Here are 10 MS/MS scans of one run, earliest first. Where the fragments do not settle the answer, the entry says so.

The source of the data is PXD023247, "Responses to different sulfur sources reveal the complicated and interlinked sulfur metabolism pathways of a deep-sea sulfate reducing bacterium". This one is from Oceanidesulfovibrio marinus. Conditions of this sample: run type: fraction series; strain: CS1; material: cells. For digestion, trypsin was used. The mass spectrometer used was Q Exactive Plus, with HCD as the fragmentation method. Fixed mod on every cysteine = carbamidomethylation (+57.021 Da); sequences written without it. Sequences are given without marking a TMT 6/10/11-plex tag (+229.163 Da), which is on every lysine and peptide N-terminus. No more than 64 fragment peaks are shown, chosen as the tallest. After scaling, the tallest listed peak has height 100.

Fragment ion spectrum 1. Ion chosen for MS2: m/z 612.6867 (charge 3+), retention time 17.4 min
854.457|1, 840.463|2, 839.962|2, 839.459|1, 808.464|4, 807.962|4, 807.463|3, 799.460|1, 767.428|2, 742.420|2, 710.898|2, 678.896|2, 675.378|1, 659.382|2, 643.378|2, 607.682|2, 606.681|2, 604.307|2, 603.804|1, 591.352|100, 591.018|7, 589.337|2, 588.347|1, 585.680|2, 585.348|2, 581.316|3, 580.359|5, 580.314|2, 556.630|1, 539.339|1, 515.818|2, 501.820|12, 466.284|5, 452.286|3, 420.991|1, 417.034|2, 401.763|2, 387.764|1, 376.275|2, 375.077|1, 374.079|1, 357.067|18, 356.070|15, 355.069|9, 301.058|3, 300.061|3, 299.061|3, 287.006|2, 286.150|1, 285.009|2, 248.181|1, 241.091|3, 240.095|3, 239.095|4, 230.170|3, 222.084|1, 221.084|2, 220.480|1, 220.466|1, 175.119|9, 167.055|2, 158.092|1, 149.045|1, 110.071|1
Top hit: KSQEVM(ox)ATALQR - very likely
Mass error: +2.3 ppm; Explained intensity: 47%; Organism: Oceanidesulfovibrio marinus; Observed mass: 1835.038 Da; Order not fixed by the main ion series: K1-Q3, L10-Q11
Identified fragments: 158.092 y1-17, 175.119 y1, 230.170 intact tag, 286.150 y2-17, 401.763 b3^2, 466.284 b4^2, 515.818 b5^2, 588.347 y5, 589.337 b6^2, 591.352 parent-64^3, 606.681 parent-18^3, 659.382 y6, 675.378 b8^2, 710.898 b9^2, 742.420 y7-64

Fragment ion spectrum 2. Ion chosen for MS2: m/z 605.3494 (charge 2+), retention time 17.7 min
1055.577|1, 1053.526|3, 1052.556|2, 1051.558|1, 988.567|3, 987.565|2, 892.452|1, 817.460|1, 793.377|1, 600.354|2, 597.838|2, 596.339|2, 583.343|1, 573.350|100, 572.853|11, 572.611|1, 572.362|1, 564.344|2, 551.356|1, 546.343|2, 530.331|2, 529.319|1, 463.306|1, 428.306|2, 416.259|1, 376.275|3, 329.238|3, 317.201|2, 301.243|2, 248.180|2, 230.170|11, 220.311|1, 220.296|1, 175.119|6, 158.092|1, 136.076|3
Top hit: VVGDM(ox)SK - very likely
Mass error: +0.2 ppm; Explained intensity: 70%; Observed mass: 1208.684 Da; Order not fixed by the main ion series: G3-D4
Identified fragments: 230.170 intact tag, 301.243 a1, 329.238 b1, 376.275 y1, 428.306 b2, 463.306 y2, 546.343 y3-64, 572.362 a4, 573.350 parent-64^2, 596.339 parent-18^2, 600.354 b4, 817.460 y6-64

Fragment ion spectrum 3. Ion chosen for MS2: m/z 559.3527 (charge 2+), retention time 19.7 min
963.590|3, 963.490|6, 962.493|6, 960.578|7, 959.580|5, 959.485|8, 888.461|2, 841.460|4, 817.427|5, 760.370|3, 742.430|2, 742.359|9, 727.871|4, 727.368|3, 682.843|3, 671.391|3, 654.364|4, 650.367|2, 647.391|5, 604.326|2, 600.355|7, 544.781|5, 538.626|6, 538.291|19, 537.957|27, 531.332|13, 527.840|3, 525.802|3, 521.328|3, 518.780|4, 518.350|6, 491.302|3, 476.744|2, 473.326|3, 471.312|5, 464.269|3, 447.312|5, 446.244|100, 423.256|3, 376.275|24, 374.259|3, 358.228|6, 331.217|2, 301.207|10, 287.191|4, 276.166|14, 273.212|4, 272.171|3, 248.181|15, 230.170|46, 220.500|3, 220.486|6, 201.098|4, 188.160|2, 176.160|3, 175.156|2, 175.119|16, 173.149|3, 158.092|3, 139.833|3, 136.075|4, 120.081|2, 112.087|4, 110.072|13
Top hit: GALEAAK - toss-up; alternatively GAIEAAK - toss-up
The I/L forms fit the peaks equally well.
Observed mass: 1116.691 Da
Identified fragments for the leading candidate: 230.170 intact tag, 287.191 b1, 358.228 b2, 376.275 y1, 447.312 y2, 471.312 b3, 518.350 y3, 600.355 b4, 647.391 y4, 671.391 b5, 742.430 b6

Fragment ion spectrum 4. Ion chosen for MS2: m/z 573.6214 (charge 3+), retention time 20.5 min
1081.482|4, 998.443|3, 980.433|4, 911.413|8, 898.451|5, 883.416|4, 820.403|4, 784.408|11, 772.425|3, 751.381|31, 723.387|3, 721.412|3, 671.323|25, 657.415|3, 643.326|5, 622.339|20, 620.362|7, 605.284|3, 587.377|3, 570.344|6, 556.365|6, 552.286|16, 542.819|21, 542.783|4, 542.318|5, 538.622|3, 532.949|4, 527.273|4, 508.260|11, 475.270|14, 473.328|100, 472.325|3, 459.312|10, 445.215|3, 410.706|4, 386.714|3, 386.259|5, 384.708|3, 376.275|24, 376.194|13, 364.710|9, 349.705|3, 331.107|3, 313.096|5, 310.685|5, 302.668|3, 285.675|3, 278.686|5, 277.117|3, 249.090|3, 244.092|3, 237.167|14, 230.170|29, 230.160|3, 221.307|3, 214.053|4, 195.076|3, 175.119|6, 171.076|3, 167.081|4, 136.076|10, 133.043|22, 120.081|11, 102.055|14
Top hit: SGTFECSTM(ox)PK - near certain
Mass error: +0.2 ppm; Explained intensity: 61%; Organism: Oceanidesulfovibrio marinus; Observed mass: 1717.842 Da; Order not fixed by the main ion series: S1-T3
Identified fragments: 102.055 E immonium, 120.081 F immonium, 133.043 C(cam) immonium, 230.170 intact tag, 237.167 y2^2, 249.090 int TM(ox), 277.117 int FE, 278.686 y3-64^2, 310.685 y3^2, 376.275 y1, 473.328 y2, 475.270 b3, 552.286 parent-64^3, 556.365 y3-64, 620.362 y3, 622.339 b4, 657.415 y4-64, 721.412 y4, 723.387 a5, 751.381 b5, 883.416 a6, 911.413 b6, 980.433 b7-18, 998.443 b7, 1081.482 b8-18

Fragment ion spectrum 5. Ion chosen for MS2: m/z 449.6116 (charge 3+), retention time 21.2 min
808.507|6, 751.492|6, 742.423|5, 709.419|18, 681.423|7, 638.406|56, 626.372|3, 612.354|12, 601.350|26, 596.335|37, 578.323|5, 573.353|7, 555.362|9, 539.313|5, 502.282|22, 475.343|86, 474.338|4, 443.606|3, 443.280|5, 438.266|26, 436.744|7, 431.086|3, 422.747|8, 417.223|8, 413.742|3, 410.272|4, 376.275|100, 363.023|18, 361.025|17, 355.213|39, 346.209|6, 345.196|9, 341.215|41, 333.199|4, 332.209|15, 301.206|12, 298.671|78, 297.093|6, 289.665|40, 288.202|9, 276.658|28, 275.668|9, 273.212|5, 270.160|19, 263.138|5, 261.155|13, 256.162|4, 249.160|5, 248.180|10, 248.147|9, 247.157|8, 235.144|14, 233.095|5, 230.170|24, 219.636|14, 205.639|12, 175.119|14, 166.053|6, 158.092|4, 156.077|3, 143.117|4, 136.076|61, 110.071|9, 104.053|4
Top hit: AHTGLYVK - near certain
Mass error: +0.4 ppm; Explained intensity: 66%; Organism: Oceanidesulfovibrio marinus; Observed mass: 1345.813 Da; Order not fixed by the main ion series: none
Identified fragments: 110.071 H immonium, 136.076 Y immonium, 219.636 b2^2, 230.170 intact tag, 235.144 int YV-28, 261.155 b3-18^2, 263.138 int YV, 270.160 b3^2, 273.212 a1, 289.665 b4-18^2, 298.671 b4^2, 301.206 b1, 346.209 b5-18^2, 355.213 b5^2, 376.275 y1, 410.272 a2, 436.744 b6^2, 438.266 b2, 443.606 parent-18^3, 475.343 y2, 539.313 b3, 578.323 b4-18, 596.335 b4, 638.406 y3, 681.423 a5, 709.419 b5, 751.492 y4, 808.507 y5

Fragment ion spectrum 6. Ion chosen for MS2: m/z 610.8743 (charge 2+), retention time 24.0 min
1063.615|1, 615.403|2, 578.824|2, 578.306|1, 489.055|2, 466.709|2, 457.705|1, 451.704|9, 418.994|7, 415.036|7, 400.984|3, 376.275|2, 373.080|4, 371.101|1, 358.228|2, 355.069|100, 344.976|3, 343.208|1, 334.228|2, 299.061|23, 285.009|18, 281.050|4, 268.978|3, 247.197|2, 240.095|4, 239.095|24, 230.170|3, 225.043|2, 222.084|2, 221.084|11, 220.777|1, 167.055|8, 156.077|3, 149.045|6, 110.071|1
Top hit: QFTPAAK - very likely
Mass error: +0.8 ppm; Explained intensity: 3%; Observed mass: 1219.734 Da; Order not fixed by the main ion series: F2-T3, P4-A6
Identified fragments: 230.170 intact tag, 358.228 b1, 376.275 y1, 615.403 y4

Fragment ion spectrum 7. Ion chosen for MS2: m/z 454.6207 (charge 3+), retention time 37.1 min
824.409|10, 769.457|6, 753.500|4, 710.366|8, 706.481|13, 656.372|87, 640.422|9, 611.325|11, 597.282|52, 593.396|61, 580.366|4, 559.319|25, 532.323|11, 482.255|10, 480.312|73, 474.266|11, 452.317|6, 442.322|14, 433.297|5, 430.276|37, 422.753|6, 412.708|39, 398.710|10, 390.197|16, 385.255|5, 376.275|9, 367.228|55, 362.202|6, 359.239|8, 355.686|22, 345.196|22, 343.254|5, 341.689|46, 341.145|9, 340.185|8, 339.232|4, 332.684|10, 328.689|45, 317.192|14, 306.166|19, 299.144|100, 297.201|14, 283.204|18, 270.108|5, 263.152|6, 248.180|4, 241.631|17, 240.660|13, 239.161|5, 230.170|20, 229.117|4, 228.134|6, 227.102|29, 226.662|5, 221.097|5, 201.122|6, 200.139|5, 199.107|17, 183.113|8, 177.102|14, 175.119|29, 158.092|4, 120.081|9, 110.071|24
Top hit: HILLPEIAAR - near certain
Mass error: +0.7 ppm; Explained intensity: 49%; Observed mass: 1360.840 Da; Order not fixed by the main ion series: none
Identified fragments: 110.071 H immonium, 158.092 y1-17, 175.119 y1, 199.107 int PE-28, 227.102 int PE, 230.170 intact tag, 240.660 b2^2, 297.201 b3^2, 317.192 y3, 328.689 y6^2, 339.232 a1, 340.185 int LPE, 367.228 b1, 430.276 y4, 452.317 a2, 480.312 b2, 559.319 y5, 593.396 b3, 656.372 y6, 706.481 b4, 769.457 y7

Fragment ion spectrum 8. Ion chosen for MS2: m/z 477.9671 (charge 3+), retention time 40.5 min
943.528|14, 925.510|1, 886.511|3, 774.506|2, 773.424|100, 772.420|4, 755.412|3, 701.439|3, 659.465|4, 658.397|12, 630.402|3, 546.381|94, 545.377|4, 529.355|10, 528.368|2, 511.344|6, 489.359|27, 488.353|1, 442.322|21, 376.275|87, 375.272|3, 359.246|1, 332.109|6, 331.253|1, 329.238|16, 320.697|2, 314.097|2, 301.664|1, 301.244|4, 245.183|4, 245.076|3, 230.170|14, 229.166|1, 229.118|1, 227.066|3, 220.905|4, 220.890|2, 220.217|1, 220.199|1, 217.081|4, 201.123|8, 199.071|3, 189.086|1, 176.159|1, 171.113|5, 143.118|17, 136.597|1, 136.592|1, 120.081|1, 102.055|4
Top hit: VISEDIGLK - near certain
Mass error: +3.1 ppm; Explained intensity: 93%; Organism: Oceanidesulfovibrio marinus; Observed mass: 1430.879 Da; Order not fixed by the main ion series: none
Identified fragments: 102.055 E immonium, 143.118 int IG-28, 171.113 int IG, 189.086 int SE-28, 199.071 int SE-18, 201.123 int IS, 217.081 int SE, 227.066 int ED-18, 229.118 int DI, 230.170 intact tag, 245.076 int ED, 245.183 y2^2, 301.244 a1, 314.097 int SED-18, 329.238 b1, 332.109 int SED, 359.246 y1-17, 376.275 y1, 442.322 b2, 489.359 y2, 511.344 b3-18, 528.368 y3-18, 529.355 b3, 546.381 y3, 630.402 a4, 658.397 b4, 659.465 y4, 755.412 b5-18, 773.424 b5, 886.511 b6, 925.510 b7-18, 943.528 b7

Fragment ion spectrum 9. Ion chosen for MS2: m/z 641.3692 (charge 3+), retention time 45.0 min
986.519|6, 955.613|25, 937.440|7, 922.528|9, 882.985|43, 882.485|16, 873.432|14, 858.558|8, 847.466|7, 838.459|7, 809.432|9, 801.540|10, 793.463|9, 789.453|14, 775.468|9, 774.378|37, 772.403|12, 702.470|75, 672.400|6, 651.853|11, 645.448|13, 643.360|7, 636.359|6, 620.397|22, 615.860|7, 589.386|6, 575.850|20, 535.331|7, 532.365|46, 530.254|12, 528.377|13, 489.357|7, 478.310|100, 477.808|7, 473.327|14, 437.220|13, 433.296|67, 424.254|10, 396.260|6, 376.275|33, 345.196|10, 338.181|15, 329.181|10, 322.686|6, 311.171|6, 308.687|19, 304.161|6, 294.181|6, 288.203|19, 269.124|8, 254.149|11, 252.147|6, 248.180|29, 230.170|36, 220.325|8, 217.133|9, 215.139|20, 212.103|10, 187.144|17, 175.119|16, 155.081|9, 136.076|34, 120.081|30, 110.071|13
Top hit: DGGALEQFVRPFK - very likely
Mass error: +1.6 ppm; Explained intensity: 18%; Observed mass: 1921.086 Da; Order not fixed by the main ion series: G2-L5, Q7-R10, P11-F12
Identified fragments: 120.081 F immonium, 230.170 intact tag, 345.196 b1, 376.275 y1, 575.850 y7^2, 620.397 y3, 643.360 b5, 651.853 b10^2, 772.403 b6, 789.453 y12^2

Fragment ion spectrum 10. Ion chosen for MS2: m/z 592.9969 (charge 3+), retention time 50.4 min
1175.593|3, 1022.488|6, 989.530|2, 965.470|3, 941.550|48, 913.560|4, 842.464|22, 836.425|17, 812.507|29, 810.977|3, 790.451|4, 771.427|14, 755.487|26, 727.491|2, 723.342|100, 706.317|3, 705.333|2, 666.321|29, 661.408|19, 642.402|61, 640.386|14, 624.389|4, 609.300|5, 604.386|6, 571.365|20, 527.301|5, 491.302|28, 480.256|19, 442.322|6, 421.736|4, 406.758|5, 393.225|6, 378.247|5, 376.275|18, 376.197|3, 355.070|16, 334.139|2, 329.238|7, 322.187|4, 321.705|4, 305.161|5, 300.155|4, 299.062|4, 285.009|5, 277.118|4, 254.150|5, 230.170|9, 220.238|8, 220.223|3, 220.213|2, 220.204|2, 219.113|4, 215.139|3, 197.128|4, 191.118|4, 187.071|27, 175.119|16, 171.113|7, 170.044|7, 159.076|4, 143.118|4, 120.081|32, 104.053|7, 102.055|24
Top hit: VIEALGEIGGESAFR - near certain
Mass error: +3.8 ppm; Explained intensity: 71%; Organism: Oceanidesulfovibrio marinus; Observed mass: 1775.969 Da; Order not fixed by the main ion series: none
Identified fragments: 102.055 E immonium, 120.081 F immonium, 143.118 int LG-28, 159.076 int SA, 171.113 int LG, 175.119 y1, 187.071 int GE, 191.118 int AF-28, 219.113 int AF, 230.170 intact tag, 300.155 int LGE, 305.161 y2-17, 322.187 y2, 329.238 b1, 376.197 y3-17, 393.225 y3, 442.322 b2, 480.256 y4, 571.365 b3, 609.300 y5, 624.389 b4-18, 642.402 b4, 666.321 y6, 705.333 y7-18, 706.317 y7-17, 723.342 y7, 727.491 a5, 755.487 b5, 812.507 b6, 836.425 y8, 913.560 a7, 941.550 b7, 965.470 y9, 1022.488 y10